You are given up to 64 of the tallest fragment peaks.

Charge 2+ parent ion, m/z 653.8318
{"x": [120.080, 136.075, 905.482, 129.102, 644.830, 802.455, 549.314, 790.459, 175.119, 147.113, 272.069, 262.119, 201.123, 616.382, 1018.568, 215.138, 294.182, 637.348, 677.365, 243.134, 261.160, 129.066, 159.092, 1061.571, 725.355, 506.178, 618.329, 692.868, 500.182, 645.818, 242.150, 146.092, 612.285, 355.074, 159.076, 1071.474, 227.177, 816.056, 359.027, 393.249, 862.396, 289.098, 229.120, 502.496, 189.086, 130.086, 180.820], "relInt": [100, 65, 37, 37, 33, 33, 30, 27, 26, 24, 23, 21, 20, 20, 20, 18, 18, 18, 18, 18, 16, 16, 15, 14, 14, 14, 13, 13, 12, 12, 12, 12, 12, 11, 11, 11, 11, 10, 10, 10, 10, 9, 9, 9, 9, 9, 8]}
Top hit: QC[Carbamidomethyl]LDLQLFNR, 99%
Calculated mass: 1305.6500 Da | Explained intensity: 38% | Measured neutral mass: 1305.649 Da | Order not shown by the fragments: Q1-C2, L7-N9
Assigned peaks: 175.119 y1, 549.314 y4, 677.365 y5, 790.459 y6, 905.482 y7, 1018.568 y8, 289.098 b2, 272.069 b2-NH3, 500.182 b4-NH3, 612.285 b5-H2O, 644.830 precursor-H2O^2+, 120.080 imm(F)

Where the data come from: Enzymatic digestion was performed using trypsin. Instrument: Q Exactive HF.